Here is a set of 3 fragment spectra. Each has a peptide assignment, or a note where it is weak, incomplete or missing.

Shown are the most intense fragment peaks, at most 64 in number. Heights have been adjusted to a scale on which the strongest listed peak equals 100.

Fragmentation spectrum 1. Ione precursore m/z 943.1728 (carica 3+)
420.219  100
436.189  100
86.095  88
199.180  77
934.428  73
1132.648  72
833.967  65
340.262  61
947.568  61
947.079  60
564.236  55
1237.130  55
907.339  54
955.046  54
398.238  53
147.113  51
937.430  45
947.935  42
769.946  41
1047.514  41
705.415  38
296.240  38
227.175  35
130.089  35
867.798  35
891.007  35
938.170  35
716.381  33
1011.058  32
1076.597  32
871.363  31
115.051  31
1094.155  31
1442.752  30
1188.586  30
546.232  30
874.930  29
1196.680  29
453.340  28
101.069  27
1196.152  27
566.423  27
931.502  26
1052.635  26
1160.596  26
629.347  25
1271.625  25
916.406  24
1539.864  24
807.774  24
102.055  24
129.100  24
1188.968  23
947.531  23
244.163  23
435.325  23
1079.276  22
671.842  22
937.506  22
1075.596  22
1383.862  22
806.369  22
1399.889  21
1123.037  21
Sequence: LLLLLQ(+0.98)DKDKEVEELLQEIQC(+57.02)EK [low, 50%] / LLLLLQDKDKEVEELLQEIQC(+57.02)EK as its M+1 isotope [very low, 25%] / none of these [very low, 25%]
A deamidated peptide is hard to tell from a heavier isotope of the unmodified one.
Observed mass: 2826.497 Da
Marked peaks for the first candidate:
420.219  100 n/a
436.189  100 y3
86.095  88 imm L/I
199.180  77 a2
934.428  73 y7
1132.648  72 b19^2
833.967  65 n/a
340.262  61 b3
947.568  61 n/a
947.079  60 n/a
564.236  55 y4
1237.130  55 n/a
907.339  54 n/a
955.046  54 n/a
398.238  53 n/a
147.113  51 y1
937.430  45 n/a
947.935  42 n/a
769.946  41 b13^2
1047.514  41 y8
705.415  38 b12^2
296.240  38 n/a
227.175  35 b2
130.089  35 y1-17
867.798  35 n/a
891.007  35 b15^2
938.170  35 n/a
716.381  33 n/a
1011.058  32 n/a
1076.597  32 n/a
871.363  31 n/a
115.051  31 n/a
1094.155  31 n/a
1442.752  30 n/a
1188.586  30 n/a
546.232  30 y4-18
874.930  29 n/a
1196.680  29 b20^2
453.340  28 b4
101.069  27 imm Q
1196.152  27 n/a
566.423  27 b5
931.502  26 n/a
1052.635  26 n/a
1160.596  26 y9
629.347  25 n/a
1271.625  25 y10-18
916.406  24 y7-18
1539.864  24 n/a
807.774  24 n/a
102.055  24 imm E
129.100  24 n/a
1188.968  23 n/a
947.531  23 b16^2
244.163  23 n/a
435.325  23 b4-18
1079.276  22 n/a
671.842  22 n/a
937.506  22 parent-17^3
1075.596  22 n/a
1383.862  22 n/a
806.369  22 y6
1399.889  21 n/a
1123.037  21 y18-17^2

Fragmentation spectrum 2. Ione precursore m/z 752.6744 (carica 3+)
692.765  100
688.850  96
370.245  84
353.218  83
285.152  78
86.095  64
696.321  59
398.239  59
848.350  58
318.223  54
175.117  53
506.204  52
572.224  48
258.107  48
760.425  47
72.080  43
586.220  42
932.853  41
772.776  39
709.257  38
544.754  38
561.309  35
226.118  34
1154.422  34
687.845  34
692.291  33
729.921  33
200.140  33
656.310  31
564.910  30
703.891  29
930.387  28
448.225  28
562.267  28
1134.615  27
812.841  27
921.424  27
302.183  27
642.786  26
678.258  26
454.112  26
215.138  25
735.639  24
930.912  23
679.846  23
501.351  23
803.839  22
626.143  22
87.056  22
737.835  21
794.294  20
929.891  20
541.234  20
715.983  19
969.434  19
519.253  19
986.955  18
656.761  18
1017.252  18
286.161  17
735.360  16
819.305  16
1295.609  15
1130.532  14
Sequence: IGNIYAPEDC(+57.02)PDLC(+57.02)VNIVR with a calcium ion in place of two protons (+37.947 Da); the site is not settled [low, 40%] / none of these [low, 60%]
Observed mass: 2255.001 Da
Marked peaks:
692.765  100 n/a
688.850  96 n/a
370.245  84 y3-17
353.218  83 n/a
285.152  78 b3
86.095  64 imm L/I
696.321  59 n/a
398.239  59 b4
848.350  58 y14^2
318.223  54 n/a
175.117  53 y1
506.204  52 n/a
572.224  48 n/a
258.107  48 n/a
760.425  47 y6
72.080  43 imm V
586.220  42 n/a
932.853  41 n/a
772.776  39 n/a
709.257  38 n/a
544.754  38 n/a
561.309  35 b5
226.118  34 n/a
1154.422  34 b10-17
687.845  34 n/a
692.291  33 n/a
729.921  33 n/a
200.140  33 n/a
656.310  31 n/a
564.910  30 n/a
703.891  29 n/a
930.387  28 y15^2 iso1
448.225  28 n/a
562.267  28 n/a
1134.615  27 n/a
812.841  27 y13^2
921.424  27 n/a
302.183  27 n/a
642.786  26 n/a
678.258  26 n/a
454.112  26 n/a
215.138  25 n/a
735.639  24 n/a
930.912  23 n/a
679.846  23 n/a
501.351  23 n/a
803.839  22 y13-18^2
626.143  22 n/a
87.056  22 imm N
737.835  21 n/a
794.294  20 n/a
929.891  20 y15^2
541.234  20 n/a
715.983  19 n/a
969.434  19 n/a
519.253  19 n/a
986.955  18 n/a
656.761  18 n/a
1017.252  18 n/a
286.161  17 n/a
735.360  16 n/a
819.305  16 n/a
1295.609  15 n/a
1130.532  14 n/a

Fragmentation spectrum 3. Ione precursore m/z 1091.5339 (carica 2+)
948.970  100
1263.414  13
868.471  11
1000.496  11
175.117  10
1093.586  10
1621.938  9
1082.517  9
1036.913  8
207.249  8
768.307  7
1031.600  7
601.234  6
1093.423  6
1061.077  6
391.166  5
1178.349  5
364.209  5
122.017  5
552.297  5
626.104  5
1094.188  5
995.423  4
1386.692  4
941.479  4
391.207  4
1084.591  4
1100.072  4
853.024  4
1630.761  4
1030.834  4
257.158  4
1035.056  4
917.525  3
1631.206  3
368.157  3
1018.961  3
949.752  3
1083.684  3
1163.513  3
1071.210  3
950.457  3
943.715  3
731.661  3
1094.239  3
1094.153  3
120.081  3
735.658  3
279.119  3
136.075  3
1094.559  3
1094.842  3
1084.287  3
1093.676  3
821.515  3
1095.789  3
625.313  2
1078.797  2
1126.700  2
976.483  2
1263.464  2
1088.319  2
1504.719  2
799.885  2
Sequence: unidentified
Observed mass: 2181.053 Da

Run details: The proteins had been digested by trypsin. Which fragmentation method? CID.